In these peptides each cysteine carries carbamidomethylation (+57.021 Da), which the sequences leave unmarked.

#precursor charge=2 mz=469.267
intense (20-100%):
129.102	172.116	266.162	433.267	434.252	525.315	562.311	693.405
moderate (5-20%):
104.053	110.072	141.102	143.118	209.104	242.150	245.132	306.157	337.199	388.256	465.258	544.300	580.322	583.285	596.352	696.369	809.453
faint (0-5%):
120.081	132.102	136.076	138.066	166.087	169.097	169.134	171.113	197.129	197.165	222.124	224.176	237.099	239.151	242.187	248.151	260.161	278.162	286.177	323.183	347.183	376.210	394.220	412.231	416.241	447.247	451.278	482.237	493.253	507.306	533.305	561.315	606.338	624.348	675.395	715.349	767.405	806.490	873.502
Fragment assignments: 132.10 (y1) | 260.16 (y2) | 388.26 (y3) | 525.32 (y4) | 596.35 (y5) | 693.41 (y6) | 806.49 (y7) | 245.13 (b2) | 242.15 (y2-H2O) | 507.31 (y4-H2O) | 306.16 (internal PAH) | 337.20 (internal AHK) | 394.22 (internal HKQ) | 434.25 (internal PAHK) | 465.26 (internal AHKQ) | 562.31 (internal PAHKQ) | 104.05 (Imm-M) | 110.07 (Imm-H)
Likeliest peptide: MLPAHKQL
ID confidence: high, 99%
Modified residues: none | Calculated mass: 936.5215 Da | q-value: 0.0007 | From protein: Vitellogenin-6 (vit-6, P18948) | Residues: 1000-1007 | Taxon: Caenorhabditis elegans | Measured neutral mass: 936.519 Da

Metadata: The sample was prepared from Caenorhabditis elegans. The sample: strain: syp-4::ha(ie29); gfp::cosa-1(meIs8); genotype: HA-tagged SYP-4, GFP-tagged COSA-1; material: meiotic nuclei from germline; time: young adult (48 hours after L1); medium: peptone-enriched nematode growth medium with E. coli OP50; treatment: bait: anti-HA antibody (SYP-4::HA); extract: anti-HA immunoprecipitation, in-gel digestion. The protease here was chymotrypsin.